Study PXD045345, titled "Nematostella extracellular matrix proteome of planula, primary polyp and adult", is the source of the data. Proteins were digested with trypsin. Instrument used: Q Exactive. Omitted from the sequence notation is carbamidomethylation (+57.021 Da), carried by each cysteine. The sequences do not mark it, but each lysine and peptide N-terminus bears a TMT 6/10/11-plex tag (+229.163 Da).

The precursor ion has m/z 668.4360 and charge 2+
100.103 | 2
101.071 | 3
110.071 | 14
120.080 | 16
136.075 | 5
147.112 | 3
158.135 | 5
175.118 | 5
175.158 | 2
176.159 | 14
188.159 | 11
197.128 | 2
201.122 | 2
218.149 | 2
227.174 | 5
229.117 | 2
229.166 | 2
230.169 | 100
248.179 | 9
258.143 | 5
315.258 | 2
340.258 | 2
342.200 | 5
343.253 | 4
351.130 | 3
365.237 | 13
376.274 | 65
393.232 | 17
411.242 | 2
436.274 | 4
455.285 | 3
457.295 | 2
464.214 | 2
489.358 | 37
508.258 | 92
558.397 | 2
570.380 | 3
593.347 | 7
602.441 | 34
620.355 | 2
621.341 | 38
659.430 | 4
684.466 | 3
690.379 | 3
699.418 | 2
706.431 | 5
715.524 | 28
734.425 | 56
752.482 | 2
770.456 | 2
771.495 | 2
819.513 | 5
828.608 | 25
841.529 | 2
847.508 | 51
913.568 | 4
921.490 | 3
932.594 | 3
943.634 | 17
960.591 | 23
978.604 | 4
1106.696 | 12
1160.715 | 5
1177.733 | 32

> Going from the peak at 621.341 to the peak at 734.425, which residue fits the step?
Subtraction gives 113.084, which matches the residue mass of leucine or isoleucine (L/I) (113.084).

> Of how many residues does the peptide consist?
Peptide length = 7 residues.

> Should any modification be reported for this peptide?
None.

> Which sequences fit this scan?
YDILLIK
Est. probability: 99%

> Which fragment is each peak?
mz,ion
376.274,y1
489.358,y2
602.441,y3
715.524,y4
828.608,y5
943.634,y6
393.232,b1
508.258,b2
621.341,b3
734.425,b4
847.508,b5
960.591,b6
365.237,a1
593.347,a3
706.431,a4
819.513,a5
932.594,a6
659.430,prec-H2O^2
201.122,int(DI-CO)
227.174,int(IL)
229.117,int(DI)
340.258,int(ILL)
342.200,int(DIL)
455.285,int(DILL)
136.075,immonium Y
230.169,cleaved tag

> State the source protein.
Uncharacterized protein (NEMVEDRAFT_v1g246748, A7SQE6), residues 888 to 894.

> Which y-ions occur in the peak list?
y1, y2, y3, y4, y5 and y6.

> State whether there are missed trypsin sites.
Count: 0.